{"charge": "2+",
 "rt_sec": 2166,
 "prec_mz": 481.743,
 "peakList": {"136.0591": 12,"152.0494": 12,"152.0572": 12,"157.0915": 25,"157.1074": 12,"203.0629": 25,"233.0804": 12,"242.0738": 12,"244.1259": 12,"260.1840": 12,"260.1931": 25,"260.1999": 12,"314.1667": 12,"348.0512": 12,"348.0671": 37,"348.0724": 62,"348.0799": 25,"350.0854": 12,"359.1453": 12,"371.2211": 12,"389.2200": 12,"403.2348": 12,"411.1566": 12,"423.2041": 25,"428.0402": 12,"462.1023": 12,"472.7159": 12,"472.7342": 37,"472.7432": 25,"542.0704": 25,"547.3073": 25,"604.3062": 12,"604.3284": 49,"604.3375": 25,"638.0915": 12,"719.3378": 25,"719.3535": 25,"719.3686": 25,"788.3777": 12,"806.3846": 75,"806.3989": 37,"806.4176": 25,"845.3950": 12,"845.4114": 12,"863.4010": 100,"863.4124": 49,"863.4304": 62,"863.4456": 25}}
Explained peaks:
- b3, 244.1259
- y2, 260.1999
- y9-H2O++, 423.2041
- precursor-H2O++, 472.7342
- y5, 547.3073
- y6, 604.3284
- y7, 719.3535
- y8-H2O, 788.3777
- y8, 806.3846
- y9-H2O, 845.3950
- y9, 863.4124
Sequence: VGSDGSAELK
Conf.: 0.99
Formula: C39H67N11O17 | Calculated mass: 961.4716 Da | Share of listed intensity explained: 29% | Backbone bonds with an ion: 6 of 9 | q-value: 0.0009 | Residues the ladder does not order: S6-E8, L9-K10

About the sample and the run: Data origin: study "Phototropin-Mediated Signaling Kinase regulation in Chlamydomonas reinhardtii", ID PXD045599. Species of origin: Chlamydomonas reinhardtii. The protease here was trypsin. Recorded on TripleTOF 5600.